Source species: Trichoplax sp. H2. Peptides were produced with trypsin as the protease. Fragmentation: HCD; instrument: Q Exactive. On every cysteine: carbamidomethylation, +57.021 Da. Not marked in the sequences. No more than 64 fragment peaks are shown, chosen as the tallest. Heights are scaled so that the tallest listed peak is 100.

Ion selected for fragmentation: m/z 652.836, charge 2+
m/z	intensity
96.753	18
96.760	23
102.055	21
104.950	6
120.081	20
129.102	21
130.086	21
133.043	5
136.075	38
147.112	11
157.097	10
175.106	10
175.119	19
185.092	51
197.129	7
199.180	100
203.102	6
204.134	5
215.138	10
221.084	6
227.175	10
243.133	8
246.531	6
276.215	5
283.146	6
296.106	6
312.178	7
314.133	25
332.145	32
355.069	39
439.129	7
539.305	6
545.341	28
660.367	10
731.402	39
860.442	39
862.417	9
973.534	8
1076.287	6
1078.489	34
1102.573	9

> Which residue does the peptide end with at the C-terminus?
Arginine, symbol R.

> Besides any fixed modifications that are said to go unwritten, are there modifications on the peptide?
Yes, this peptide carries deamidation on N7.

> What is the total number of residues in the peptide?
It has 12 residues.

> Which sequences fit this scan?
TTEIEAN[Deamidated]SIAVR (secure)

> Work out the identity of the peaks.
imm E at 102.055, a2 at 175.106, y1 at 175.119, b2-H2O at 185.092, b2 at 203.102, b3-H2O at 314.133, b3 at 332.145, y5 at 545.341, y6 at 660.367, y7 at 731.402, y8 at 860.442, y9 at 973.534, y10 at 1102.573

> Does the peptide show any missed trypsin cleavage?
Missed sites: 0.